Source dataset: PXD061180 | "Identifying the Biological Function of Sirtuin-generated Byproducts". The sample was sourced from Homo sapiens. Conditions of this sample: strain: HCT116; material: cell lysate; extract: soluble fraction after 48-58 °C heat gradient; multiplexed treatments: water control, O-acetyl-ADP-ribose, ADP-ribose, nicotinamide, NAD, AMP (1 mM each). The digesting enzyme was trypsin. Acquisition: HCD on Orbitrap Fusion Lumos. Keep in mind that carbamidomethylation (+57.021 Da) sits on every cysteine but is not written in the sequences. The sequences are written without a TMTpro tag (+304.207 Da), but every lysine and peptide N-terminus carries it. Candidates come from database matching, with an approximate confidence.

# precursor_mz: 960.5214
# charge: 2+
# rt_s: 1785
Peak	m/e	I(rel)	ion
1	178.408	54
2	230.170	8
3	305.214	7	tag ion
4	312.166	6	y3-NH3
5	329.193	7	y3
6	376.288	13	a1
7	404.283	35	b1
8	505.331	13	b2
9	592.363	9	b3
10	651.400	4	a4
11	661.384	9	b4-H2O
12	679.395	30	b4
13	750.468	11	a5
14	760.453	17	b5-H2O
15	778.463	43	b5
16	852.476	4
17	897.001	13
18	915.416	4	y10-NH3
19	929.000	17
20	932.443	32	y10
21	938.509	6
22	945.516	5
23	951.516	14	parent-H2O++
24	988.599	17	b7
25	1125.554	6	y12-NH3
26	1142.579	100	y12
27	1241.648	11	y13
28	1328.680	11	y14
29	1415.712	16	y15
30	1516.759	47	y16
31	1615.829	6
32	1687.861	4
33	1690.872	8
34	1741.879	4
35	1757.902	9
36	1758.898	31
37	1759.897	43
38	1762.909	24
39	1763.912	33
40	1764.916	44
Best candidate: VTSSVPLPSGSTSSPGR 0.90
PTMs: only the fixed ones
Molecular formula: C75[13C]7H139N21[15N]2O29
Calculated monoisotopic mass: 1919.0285 Da
Precursor error: -0.1 ppm
Intensity explained: 60%
Backbone bonds with an ion: 7 of 16
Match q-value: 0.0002
Protein match: Sorting nexin-17 (SNX17, Q15036)
Protein positions: 323-339
Species: Homo sapiens
Order not fixed by the main ion series: P6-L7, P8-S14, P15-R17